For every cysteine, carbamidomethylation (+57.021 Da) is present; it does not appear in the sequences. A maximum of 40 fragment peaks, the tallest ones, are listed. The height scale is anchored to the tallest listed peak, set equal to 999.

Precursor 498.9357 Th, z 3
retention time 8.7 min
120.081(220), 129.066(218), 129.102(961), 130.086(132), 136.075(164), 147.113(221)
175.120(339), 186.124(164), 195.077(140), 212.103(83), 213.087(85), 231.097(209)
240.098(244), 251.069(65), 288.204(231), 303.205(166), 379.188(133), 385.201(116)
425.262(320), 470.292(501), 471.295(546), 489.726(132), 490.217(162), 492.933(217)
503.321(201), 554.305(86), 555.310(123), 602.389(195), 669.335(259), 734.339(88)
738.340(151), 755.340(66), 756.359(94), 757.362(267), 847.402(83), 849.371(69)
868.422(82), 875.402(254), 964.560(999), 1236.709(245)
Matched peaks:
y1: 147.113
y2: 303.205
y4: 503.321
y5: 602.389
y9: 964.560
y12: 1236.709
b8: 756.359
y1-18: 129.102
y1-17: 130.086
b8-18: 738.340
b9-18: 875.402
a2: 231.097
p-18^3: 492.933
Suggested sequence: EESGKPGAHVTVK(fo)K [0.90]
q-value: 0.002; Source protein: Heterogeneous nuclear ribonucleoproteins A2/B1 (HNRNPA2B1, P22626); Protein positions: 100-113; Residues the ladder does not order: S3-K5, P6-A8, T11-V12

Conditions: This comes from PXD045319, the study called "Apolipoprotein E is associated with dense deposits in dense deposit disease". Sample from Homo sapiens. The sample: material: laser-microdissected glomeruli (FFPE kidney biopsy). The sample was digested using trypsin.